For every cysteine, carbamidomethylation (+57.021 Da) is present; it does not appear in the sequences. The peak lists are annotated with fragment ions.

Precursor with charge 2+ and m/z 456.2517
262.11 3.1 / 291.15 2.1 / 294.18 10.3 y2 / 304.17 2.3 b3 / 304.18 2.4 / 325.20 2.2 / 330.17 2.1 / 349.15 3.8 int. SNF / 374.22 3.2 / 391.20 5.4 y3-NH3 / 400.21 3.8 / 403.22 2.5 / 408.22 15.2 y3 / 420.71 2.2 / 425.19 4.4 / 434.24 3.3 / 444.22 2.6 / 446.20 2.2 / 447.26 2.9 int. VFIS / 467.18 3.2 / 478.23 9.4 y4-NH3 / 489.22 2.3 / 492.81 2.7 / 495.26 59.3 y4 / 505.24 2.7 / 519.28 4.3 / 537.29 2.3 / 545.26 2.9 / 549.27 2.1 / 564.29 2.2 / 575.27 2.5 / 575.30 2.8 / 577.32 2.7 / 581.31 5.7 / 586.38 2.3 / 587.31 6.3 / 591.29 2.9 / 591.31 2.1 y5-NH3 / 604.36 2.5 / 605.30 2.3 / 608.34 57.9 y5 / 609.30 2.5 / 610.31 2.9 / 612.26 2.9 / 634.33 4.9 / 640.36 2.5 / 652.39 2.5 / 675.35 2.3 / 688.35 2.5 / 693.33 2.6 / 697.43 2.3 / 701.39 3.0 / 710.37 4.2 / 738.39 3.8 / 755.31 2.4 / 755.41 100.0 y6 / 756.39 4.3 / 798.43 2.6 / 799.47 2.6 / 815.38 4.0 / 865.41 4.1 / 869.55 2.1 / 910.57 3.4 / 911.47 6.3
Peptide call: GVFISNFK (99%)
Elemental formula: C44H66N10O11
Monoisotopic mass: 910.4913 Da
Error: -2.6 ppm
Neutral mass: 910.489 Da
Residues the ladder does not order: G1-V2, F7-K8

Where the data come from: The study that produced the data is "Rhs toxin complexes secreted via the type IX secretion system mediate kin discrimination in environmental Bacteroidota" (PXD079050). Sampled organism(s): Chryseobacterium nematophagum. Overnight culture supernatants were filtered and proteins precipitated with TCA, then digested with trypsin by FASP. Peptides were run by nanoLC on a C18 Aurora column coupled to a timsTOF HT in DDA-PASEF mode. The sample: material: culture supernatant (secreted proteins); time: overnight culture; extract: TCA precipitation. enzyme=trypsin. Analysis was carried out on timsTOF HT.